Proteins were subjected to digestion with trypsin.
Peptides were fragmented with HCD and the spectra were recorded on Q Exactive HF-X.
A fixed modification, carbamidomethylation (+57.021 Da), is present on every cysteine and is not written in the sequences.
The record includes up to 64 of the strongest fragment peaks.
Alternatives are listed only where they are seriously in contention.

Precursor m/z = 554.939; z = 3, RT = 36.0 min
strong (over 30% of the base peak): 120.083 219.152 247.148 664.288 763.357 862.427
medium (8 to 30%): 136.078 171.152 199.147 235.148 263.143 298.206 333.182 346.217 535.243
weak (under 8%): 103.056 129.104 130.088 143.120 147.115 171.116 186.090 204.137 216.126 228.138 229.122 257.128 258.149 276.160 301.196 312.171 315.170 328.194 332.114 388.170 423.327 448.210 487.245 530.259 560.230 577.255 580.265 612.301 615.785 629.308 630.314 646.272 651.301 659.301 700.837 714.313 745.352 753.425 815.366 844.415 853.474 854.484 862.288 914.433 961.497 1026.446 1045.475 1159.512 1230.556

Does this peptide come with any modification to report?
The answer is no.

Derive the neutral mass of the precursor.
With 1.00728 as the proton mass, (m/z − 1.00728) × 3 = 1661.795 Da.

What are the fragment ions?
| m/z | ion |
|---|---|
| 147.12 | y1 +K |
| 276.16 | y2 +E |
| 448.21 | y4 +GD |
| 577.26 | y5 +E |
| 714.31 | y6 +H |
| 815.37 | y7 +T |
| 914.43 | y8 +V |
| 1045.48 | y9 +M |
| 1159.51 | y10 +N |
| 580.27 | y10(2+) |
| 1230.56 | y11 +A |
| 615.79 | y11(2+) |
| 651.30 | y12(2+) +A |
| 700.84 | y13(2+) +V |
| 263.14 | b2 +VY |
| 129.10 | y1-H2O |
| 130.09 | y1-NH3 |
| 258.15 | y2-H2O |
| 560.23 | y5-NH3 |
| 235.15 | a2 |
| 136.08 | imm Y |

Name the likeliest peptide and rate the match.
VYVAANMVTHEGDEK
Posterior probability: 98%
Probable second peptide in the scan: FVVVESDEGK [z=2] - y2 204.14, b2 247.15, y3 333.18, b3 346.22, y5 535.24, y6 664.29, y7 763.36, y8 862.43, y9 961.50